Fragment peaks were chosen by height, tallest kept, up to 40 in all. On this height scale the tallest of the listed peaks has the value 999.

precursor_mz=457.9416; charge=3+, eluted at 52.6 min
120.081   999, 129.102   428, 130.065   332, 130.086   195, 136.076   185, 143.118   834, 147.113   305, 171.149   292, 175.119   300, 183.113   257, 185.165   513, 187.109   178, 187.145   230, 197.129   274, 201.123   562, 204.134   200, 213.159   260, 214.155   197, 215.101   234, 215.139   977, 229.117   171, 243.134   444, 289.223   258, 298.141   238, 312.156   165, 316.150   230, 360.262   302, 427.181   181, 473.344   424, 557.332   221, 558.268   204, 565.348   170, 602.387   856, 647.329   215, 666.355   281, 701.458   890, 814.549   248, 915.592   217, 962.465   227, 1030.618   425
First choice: IEVDTLVELAK[+14.0157]K
P(correct): 0.90
Calculated monoisotopic mass: 1370.8021 Da; Intensity explained: 63%; Bonds covered: 10 of 11; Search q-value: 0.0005; Observed mass: 1370.803 Da; Order taken from the database: I1-E2
Fragment matches: y1-H2O+ (129.102); y1-NH3+ (130.086); y1+ (147.113); int LV-CO (185.165); int VD-CO (187.109); int EV-CO (201.123); int LV (213.159); int AK[+14.0157] (214.155); int VD (215.101); a2+ (215.139); int EV (229.117); b2+ (243.134); y2+ (289.223); int VDT-H2O (298.141); int VDT (316.150); y3+ (360.262); y4+ (473.344); b5+ (558.268); y10++ (565.348); y5+ (602.387); y6+ (701.458); y7+ (814.549); y8+ (915.592); y9+ (1030.618)

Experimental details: The protease used was trypsin. Fragment spectra were generated by HCD and measured on Orbitrap Exploris 480.